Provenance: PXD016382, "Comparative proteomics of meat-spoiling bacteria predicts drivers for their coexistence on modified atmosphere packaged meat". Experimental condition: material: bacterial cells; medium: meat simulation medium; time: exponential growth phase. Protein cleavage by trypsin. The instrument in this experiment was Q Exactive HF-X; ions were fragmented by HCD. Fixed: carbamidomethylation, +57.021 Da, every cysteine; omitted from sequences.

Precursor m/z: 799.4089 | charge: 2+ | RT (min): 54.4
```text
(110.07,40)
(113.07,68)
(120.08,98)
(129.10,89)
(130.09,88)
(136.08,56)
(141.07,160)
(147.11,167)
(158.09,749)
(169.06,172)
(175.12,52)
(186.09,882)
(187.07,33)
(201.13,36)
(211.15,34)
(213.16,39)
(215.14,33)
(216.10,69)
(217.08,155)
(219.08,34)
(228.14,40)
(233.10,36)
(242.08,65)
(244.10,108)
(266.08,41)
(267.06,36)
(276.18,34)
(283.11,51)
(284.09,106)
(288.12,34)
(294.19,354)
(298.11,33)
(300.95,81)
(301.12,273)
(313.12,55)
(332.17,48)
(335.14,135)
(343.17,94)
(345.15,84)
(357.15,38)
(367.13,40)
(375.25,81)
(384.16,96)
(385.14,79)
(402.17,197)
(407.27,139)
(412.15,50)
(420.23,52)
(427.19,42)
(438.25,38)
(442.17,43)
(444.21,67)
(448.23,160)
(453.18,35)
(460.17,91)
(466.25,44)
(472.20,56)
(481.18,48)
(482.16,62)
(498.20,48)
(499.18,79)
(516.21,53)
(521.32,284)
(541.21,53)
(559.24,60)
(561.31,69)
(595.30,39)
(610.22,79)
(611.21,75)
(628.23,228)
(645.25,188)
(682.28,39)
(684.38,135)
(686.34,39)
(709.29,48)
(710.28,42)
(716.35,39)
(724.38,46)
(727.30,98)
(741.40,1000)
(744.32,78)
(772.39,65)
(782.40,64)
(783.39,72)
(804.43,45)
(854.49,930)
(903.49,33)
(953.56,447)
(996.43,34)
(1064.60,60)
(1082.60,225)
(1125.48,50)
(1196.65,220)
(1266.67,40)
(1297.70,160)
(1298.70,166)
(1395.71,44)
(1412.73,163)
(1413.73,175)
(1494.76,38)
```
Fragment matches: 147.11 is y1 +K, 294.19 is y2 +F, 407.27 is y3 +L, 521.32 is y4 +N, 684.38 is y5 +Y, 741.40 is y6 +G, 854.49 is y7 +I, 953.56 is y8 +V, 1082.60 is y9 +E, 1196.65 is y10 +N, 1297.70 is y11 +T, 1412.73 is y12 +D, 186.09 is b2 +NA, 301.12 is b3 +D, 402.17 is b4 +T, 516.21 is b5 +N, 645.25 is b6 +E, 744.32 is b7 +V, 129.10 is y1-18, 130.09 is y1-17, 276.18 is y2-18, 724.38 is y6-17, 1064.60 is y9-18, 1395.71 is y12-17, 169.06 is b2-17, 283.11 is b3-18, 284.09 is b3-17, 384.16 is b4-18, 385.14 is b4-17, 498.20 is b5-18, 499.18 is b5-17, 628.23 is b6-17, 727.30 is b7-17, 158.09 is a2, 187.07 is internal AD, 213.16 is internal VI, 216.10 is internal TN, 217.08 is internal DT, 228.14 is internal NL, 244.10 is internal NE, 288.12 is internal ADT, 335.14 is internal GYN, 343.17 is internal NEV, 345.15 is internal TNE, 444.21 is internal TNEV, 448.23 is internal IGYN, 460.17 is internal DTNE, 120.08 is immonium F, 136.08 is immonium Y, 1298.70 is y11 13C, 1413.73 is y12 13C
Possible peptides:
* NADTNEVIGYNLFK, probability 0.99
Elemental formula: C71H108N18O24
Calculated mass: 1596.7784 Da
Intensity explained: 79%
Cleavages seen: 12 of 13
Stretches of unproven order: N1-A2